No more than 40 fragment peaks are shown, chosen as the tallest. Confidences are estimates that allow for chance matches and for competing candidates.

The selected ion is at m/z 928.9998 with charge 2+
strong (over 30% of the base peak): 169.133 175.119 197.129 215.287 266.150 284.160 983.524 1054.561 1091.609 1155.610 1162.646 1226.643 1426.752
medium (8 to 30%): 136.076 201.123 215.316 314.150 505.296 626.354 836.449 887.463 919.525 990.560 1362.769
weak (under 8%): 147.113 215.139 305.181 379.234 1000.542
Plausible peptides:
  FSPVSIATAFAM[Oxidation]LSLGTK | 99%
Modifications: oxidation on M12
Elemental formula: C85H137N19O25S
Theoretical neutral mass: 1855.9754 Da
Mass error: +5.2 ppm
Intensity explained: 68%
Backbone bonds with an ion: 9 of 17
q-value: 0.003
Termini: one end was not made by the enzyme
Residues the ladder does not order: F1-V4, S5-I6, A11-L13, S14-L15, G16-T17
Ion assignments: y1 at 147.113; int. SPV-H2O at 266.150; int. SPV at 284.160; y3 at 305.181; b3-H2O at 314.150; y5 at 505.296; y8 at 836.449; y9-CH4SO at 919.525; y9 at 983.524; y10-CH4SO at 990.560; y10 at 1054.561; y11-CH4SO at 1091.609; y11 at 1155.610; y12-CH4SO at 1162.646; y12 at 1226.643; y14-CH4SO at 1362.769; y14 at 1426.752

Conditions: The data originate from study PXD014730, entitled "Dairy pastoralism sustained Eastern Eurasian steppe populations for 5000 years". The sample analysed here came from Homo sapiens. Conditions of this sample: material: dental calculus; extract: demineralized, SP3 protein extraction. Proteolytic enzyme: trypsin. Acquisition instrument: Q Exactive.